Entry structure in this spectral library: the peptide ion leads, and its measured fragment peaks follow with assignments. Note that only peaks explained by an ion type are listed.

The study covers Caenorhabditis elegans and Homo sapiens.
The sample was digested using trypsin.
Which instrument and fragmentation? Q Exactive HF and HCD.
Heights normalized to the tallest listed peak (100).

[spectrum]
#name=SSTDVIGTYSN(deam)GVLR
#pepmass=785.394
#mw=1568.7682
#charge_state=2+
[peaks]
m=136.076;h=52 = immonium Y
m=147.076;h=10 = a2
m=175.072;h=24 = b2
m=175.119;h=58 = y1
m=258.110;h=17 = b3-H2O
m=286.102;h=7 = int. STD-H2O
m=304.113;h=7 = int. STD
m=316.153;h=14 = int. TDV
m=373.134;h=24 = b4-H2O
m=391.145;h=54 = b4
m=444.293;h=83 = y4
m=462.220;h=20 = a5
m=472.203;h=15 = b5-H2O
m=490.210;h=28 = b5
m=559.322;h=15 = y5
m=646.355;h=25 = y6
m=809.422;h=16 = y7
m=910.465;h=15 = y8
m=949.487;h=14 = y9-H2O
m=967.486;h=100 = y9
m=1080.569;h=62 = y10
m=1179.621;h=9 = y11
Reliability: very strong

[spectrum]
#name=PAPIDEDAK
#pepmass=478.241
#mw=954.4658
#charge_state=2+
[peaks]
m=70.066;h=93 = immonium P
m=84.045;h=5 = immonium E-H2O
m=84.081;h=11 = immonium K-NH3
m=86.097;h=42 = immonium L/I
m=88.040;h=5 = immonium D
m=102.055;h=7 = immonium E
m=129.102;h=28 = y1-H2O
m=130.086;h=12 = y1-NH3
m=141.102;h=100 = a2
m=147.113;h=26 = y1
m=169.097;h=50 = b2
m=183.149;h=47 = int. PI-CO
m=200.139;h=5 = y2-H2O
m=201.124;h=18 = y2-NH3
m=211.144;h=12 = int. PI
m=218.150;h=52 = y2
m=229.119;h=5 = int. ID
m=282.182;h=2 = int. API
m=326.171;h=13 = int. PID
m=333.178;h=10 = y3
m=360.104;h=7 = int. DED
m=394.195;h=39 = y7^2
m=431.140;h=3 = int. DEDA
m=455.214;h=9 = int. PIDE
m=462.220;h=7 = y4
m=570.240;h=24 = int. PIDED
m=577.248;h=31 = y5
m=641.278;h=5 = int. PIDEDA
m=690.329;h=18 = y6
m=787.387;h=42 = y7
m=858.417;h=9 = y8
Reliability: very strong